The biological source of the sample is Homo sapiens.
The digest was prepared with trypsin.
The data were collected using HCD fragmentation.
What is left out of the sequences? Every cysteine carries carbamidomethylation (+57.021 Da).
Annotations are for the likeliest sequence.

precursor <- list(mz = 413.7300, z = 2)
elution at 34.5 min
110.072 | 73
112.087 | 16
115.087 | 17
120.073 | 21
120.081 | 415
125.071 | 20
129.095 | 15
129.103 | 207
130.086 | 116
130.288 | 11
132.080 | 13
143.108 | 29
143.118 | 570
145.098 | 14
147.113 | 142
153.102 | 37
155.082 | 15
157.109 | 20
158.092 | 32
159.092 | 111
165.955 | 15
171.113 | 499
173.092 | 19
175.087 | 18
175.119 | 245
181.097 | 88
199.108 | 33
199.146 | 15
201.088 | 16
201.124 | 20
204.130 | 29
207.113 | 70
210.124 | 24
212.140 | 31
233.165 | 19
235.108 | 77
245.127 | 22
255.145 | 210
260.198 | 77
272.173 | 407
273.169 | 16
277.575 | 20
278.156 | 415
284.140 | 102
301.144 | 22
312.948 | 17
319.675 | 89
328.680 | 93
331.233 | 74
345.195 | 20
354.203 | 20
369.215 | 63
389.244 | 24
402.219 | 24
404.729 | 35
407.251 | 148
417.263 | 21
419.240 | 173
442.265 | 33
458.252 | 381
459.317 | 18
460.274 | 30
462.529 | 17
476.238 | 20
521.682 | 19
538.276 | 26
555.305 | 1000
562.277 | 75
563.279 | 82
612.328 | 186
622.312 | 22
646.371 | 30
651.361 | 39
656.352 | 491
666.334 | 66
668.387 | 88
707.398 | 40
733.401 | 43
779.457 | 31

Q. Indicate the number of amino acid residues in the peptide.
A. Residue count: 7.

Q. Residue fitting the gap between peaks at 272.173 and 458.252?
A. The distance between the peaks is 186.079, which fits the residue mass of tryptophan (W), 186.079.

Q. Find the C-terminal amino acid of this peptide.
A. R, that is, arginine.

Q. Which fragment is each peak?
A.
y1: 175.12
y2: 272.17
y3: 458.25
y4: 555.31
y4++: 278.16
y5: 656.35
y5++: 328.68
b2: 171.11
b4: 369.22
y1-H2O: 157.11
y1-NH3: 158.09
y2-NH3: 255.15
y4-NH3: 538.28
y5-H2O++: 319.68
b2-H2O: 153.10
a2: 143.12
precursor-H2O++: 404.73
int(TP-H2O): 181.10
int(TP): 199.11
int(VT): 201.12
int(PW): 284.14
immonium R-NH3: 112.09
immonium W: 159.09

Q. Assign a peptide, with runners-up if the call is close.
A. AVTPWPR - 0.90

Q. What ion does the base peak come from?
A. The peak at m/z 555.305 comes from y4, that is, the last 4 residues (PWPR), charge 1+.

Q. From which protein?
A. Iron-sulfur cluster assembly 2 homolog, mitochondrial (ISCA2, Q86U28), residues 16 to 22.

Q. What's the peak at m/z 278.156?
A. The annotation at m/z 278.156 is y4++, which stands for the last 4 residues (PWPR), charge 2+.